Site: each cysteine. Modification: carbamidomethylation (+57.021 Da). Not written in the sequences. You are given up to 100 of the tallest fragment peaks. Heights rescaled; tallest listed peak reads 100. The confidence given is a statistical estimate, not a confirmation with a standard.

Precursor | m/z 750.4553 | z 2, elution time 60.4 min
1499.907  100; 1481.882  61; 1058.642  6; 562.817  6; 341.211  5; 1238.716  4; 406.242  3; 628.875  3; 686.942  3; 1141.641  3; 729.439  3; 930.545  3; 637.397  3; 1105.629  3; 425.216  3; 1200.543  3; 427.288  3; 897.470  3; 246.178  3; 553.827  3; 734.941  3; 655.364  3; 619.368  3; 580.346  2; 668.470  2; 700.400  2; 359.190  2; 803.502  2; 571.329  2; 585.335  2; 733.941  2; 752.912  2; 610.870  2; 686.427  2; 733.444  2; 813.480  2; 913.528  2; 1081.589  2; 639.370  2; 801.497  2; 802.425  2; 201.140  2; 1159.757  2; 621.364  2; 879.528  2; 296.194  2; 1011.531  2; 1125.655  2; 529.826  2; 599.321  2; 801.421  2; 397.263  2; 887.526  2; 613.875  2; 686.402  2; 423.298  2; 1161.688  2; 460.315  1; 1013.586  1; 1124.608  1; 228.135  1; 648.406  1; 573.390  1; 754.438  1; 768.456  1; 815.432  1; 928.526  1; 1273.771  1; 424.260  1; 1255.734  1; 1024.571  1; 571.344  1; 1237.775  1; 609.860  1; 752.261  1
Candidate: QVLTKEDIITIVK
Match probability: 90%
Elemental formula: C68H122N16O21
Precursor mass error: -0.7 ppm
Intensity explained: 45%
From protein: DNA-directed RNA polymerase subunit beta (rpoB, A5FIJ3)
Protein positions: 378-390
Protein's organism: Flavobacterium johnsoniae
Precursor neutral mass: 1498.896 Da
Order not shown by the fragments: D7-I8, V12-K13
Labelled peaks: b2 228.14, y2 246.18, b4-H2O 424.26, y4 460.32, y9^2 529.83, b10-NH3^2 562.82, b10^2 571.33, y10-H2O^2 571.34, y5 573.39, y10^2 580.35, y6-H2O 668.47, y12^2 686.43, y7 801.50, y8-NH3 913.53, y8 930.55, y9 1058.64, b10-NH3 1124.61, b10 1141.64, y11-NH3 1255.73, precursor 1499.91

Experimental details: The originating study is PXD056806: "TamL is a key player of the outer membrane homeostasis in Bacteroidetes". Source organism: Flavobacterium johnsoniae. Experimental condition: medium: CYE medium. The sample was digested using trypsin. Measured on timsTOF Pro.